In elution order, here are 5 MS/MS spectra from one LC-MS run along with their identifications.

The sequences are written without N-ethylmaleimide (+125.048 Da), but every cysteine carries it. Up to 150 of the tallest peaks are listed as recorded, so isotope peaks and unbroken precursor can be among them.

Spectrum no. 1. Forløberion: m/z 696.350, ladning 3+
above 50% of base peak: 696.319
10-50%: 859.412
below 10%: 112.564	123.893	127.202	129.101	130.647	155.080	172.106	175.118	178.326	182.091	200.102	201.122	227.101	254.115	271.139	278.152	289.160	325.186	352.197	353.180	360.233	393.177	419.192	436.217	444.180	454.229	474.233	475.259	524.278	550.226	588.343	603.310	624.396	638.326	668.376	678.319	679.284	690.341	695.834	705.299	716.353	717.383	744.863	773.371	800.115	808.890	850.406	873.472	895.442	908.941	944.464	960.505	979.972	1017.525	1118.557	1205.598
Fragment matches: y1-18 (129.101), internal-GP (155.080), a2 (172.106), b2-18 (182.091), b2 (200.102), internal-VT (201.122), internal-PE (227.101), b3-17 (254.115), b3 (271.139), b4-18 (352.197), b4-17 (353.180), y3 (360.233), b5-17 (454.229), y4 (475.259), b6-18 (524.278), y5 (588.343), y12^2 (603.310), b8-18 (638.326), parent-18^3 (690.341), y14^2 (716.353), y6 (717.383), y15^2 (744.863), y16^2 (773.371), y17^2 (808.890), y18-18^2 (850.406), y18^2 (859.412), y8 (873.472), y19^2 (908.941), y20^2 (944.464), y9 (960.505), y10 (1017.525), y12 (1205.598)
Matches:
1. QAAVTAGGPESTGSGVEIDGRK 0.99
Modified residues: none; Intensity explained: 36%; Bond coverage: 15 of 21; Termini: one end was not made by the enzyme; Stretches of unproven order: Q1-A2, P9-E10, S11-T12, G15-V16, G20-K22

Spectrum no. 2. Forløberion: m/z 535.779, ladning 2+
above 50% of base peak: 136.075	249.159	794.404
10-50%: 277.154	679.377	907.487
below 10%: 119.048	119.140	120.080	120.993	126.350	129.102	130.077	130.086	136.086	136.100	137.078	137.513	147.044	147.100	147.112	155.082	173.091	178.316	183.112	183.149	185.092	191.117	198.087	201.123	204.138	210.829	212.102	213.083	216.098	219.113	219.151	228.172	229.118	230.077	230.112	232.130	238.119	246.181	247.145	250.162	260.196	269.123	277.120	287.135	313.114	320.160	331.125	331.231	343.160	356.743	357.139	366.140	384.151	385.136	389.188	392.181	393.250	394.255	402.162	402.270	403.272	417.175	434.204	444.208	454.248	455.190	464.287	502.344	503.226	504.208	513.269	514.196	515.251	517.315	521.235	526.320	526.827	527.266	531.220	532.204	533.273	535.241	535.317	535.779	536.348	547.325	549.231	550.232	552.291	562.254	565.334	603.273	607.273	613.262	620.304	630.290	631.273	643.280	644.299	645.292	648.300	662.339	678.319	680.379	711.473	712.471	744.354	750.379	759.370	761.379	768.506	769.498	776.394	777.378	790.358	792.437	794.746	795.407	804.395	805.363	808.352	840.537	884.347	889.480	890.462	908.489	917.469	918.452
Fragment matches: imm(F) (120.080), y1-18 (129.102), y1-17 (130.086), imm(Y) (136.075), imm(Y) 13C (137.078), y1 (147.112), internal-TA-18 (155.082), internal-TA (173.091), internal-AF-28 (191.117), internal-NT-18 (198.087), internal-LD-28 (201.123), internal-NT (216.098), internal-AF (219.113), internal-FV-28 (219.151), y2-18 (228.172), internal-LD (229.118), internal-DN (230.077), y2 (246.181), internal-FV (247.145), a2 (249.159), a2 13C (250.162), internal-NTA-18 (269.123), b2 (277.154), internal-NTA (287.135), internal-DNT-18 (313.114), internal-TAF (320.160), internal-DNT (331.125), internal-LDN (343.160), b3 (392.181), y3 (393.250), y3 13C (394.255), internal-DNTA (402.162), internal-NTAF (434.204), internal-LDNT (444.208), y8^2 (454.248), y4 (464.287), parent-17^2 (527.266), parent^2 (535.779), y5-18 (547.325), y5 (565.334), b5 (607.273), y6 (679.377), y6 13C (680.379), y7-18 (776.394), y7-17 (777.378), y7 (794.404), y7 13C (795.407), b7-17 (808.352), y8-18 (889.480), y8-17 (890.462), y8 (907.487), y8 13C (908.489)
Matches:
1. YLDNTAFVK 0.99
Modified residues: none; Intensity explained: 84%; Bond coverage: 8 of 8; Termini: one end was not made by the enzyme; Stretches of unproven order: none

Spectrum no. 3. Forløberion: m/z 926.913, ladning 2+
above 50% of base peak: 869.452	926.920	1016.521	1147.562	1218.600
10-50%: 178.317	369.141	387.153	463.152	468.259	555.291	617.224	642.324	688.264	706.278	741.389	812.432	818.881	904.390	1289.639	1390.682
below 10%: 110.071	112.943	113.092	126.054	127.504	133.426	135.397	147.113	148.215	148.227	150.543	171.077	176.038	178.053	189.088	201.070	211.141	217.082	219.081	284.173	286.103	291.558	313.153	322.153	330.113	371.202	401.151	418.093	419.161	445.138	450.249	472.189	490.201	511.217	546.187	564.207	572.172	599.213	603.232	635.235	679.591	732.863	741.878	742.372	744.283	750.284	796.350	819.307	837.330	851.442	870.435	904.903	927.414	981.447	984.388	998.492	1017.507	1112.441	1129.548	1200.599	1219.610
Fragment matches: imm(H) (110.071), y1 (147.113), a2 (189.088), b2 (217.082), internal-AM(ox) (219.081), y2 (284.173), internal-PSH (322.153), internal-CT (330.113), y3 (371.202), internal-CTA (401.151), b3 (445.138), y4-18 (450.249), y4 (468.259), internal-CTAA (472.189), b4 (546.187), y5 (555.291), b5-18 (599.213), b5 (617.224), y6 (642.324), b6 (688.264), y7 (741.389), y8 (812.432), y9-18 (851.442), y9 (869.452), y10-18 (998.492), y10 (1016.521)
Matches:
1. SECTAAM(ox)FGAVSSPSHK picked at isotope +2 0.99
Modified residues: oxidation on M7; Intensity explained: 41%; Bond coverage: 15 of 16; Stretches of unproven order: S1-E2

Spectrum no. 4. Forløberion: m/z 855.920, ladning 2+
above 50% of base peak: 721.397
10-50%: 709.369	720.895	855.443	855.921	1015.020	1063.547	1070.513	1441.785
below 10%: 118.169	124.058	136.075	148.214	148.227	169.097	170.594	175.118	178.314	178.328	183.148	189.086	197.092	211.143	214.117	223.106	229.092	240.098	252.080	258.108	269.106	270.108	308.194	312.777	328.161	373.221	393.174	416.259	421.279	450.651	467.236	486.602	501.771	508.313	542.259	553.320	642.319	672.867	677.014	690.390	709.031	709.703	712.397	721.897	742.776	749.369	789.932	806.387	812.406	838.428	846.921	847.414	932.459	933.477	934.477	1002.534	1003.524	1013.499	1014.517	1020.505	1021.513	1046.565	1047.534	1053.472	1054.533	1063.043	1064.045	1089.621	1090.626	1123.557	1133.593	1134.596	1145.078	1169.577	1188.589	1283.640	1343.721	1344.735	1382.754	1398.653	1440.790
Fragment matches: y1 (175.118), b2-17 (197.092), b2 (214.117), y3 (416.259), b5 (542.259), y4 (553.320), y11^2 (642.319), y13^2 (749.369), y14^2 (806.387), y6 (812.406), parent-18^2 (846.921), parent-17^2 (847.414), parent^2 (855.921), y8 (1013.499), y9-17 (1053.472), y9 (1070.513), y10 (1169.577), y11 (1283.640), y12 (1398.653)
Matches:
1. VNVDNVGSNQMHQIR 0.90
Modified residues: none; Intensity explained: 15%; Bond coverage: 11 of 14; Termini: one end was not made by the enzyme; Stretches of unproven order: S8-N9, Q10-M11, Q13-I14

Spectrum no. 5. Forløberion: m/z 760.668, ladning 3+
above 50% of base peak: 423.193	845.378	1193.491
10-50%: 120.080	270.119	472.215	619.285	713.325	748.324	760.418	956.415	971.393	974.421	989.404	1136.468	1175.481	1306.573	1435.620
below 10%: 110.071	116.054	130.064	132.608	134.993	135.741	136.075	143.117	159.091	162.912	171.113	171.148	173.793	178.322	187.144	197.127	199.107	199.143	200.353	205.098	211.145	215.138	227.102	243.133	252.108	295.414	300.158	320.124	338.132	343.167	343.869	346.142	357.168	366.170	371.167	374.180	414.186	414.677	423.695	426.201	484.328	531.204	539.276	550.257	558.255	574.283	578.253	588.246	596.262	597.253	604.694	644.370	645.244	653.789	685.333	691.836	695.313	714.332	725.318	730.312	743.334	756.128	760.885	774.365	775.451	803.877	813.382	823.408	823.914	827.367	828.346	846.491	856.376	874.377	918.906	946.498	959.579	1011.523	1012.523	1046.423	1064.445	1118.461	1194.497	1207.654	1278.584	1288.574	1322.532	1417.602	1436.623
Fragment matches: imm(H) (110.071), imm(F) (120.080), internal-GL-28 (143.117), internal-GL (171.113), internal-EP-28 (199.107), internal-FG (205.098), a2 (215.138), internal-EP (227.102), b2 (243.133), y2-18 (252.108), y2 (270.119), internal-GLE (300.158), internal-DFG (320.124), y3 (371.167), y7-18^2 (414.186), y7-17^2 (414.677), y7^2 (423.193), y7^2 13C (423.695), y4 (472.215), internal-HFMD (531.204), b5-18 (578.253), b10-18^2 (588.246), b5 (596.262), b10^2 (597.253), y5 (619.285), b11^2 (653.789), internal-PEFTTH (713.325), internal-PEFTTH 13C (714.332), b6-18 (725.318), y6-18 (730.312), b6 (743.334), y6 (748.324), y7-18 (827.367), y7-17 (828.346), y7 (845.378), b7 (874.377), y8-18 (956.415), b8-18 (971.393), y8 (974.421), b8 (989.404), b9-18 (1118.461), b9 (1136.468), b10-18 (1175.481), b10 (1193.491), b10 13C (1194.497), a11 (1278.584), b11-18 (1288.574), b11 (1306.573), b12-18 (1417.602), b12 (1435.620), b12 13C (1436.623)
Matches:
1. EIESHFMDFGLEPEFTTHN 0.99
Modified residues: none; Intensity explained: 73%; Bond coverage: 14 of 18; Termini: one end was not made by the enzyme; Stretches of unproven order: E1-I2, E3-H5, H18-N19

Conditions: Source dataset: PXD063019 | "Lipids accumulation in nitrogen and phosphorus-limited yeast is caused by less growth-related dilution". The study covers Yarrowia lipolytica and Rhodotorula toruloides. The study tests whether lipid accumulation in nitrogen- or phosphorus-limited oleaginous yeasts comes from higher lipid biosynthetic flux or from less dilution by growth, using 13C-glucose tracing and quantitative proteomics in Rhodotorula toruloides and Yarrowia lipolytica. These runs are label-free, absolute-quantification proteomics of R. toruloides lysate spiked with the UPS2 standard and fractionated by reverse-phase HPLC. Experimental condition: strain: IFO0880; material: cells; method: label-free data-dependent acquisition, Orbitrap Fusion Lumos. The digestion used trypsin. The spectra were recorded with HCD fragmentation.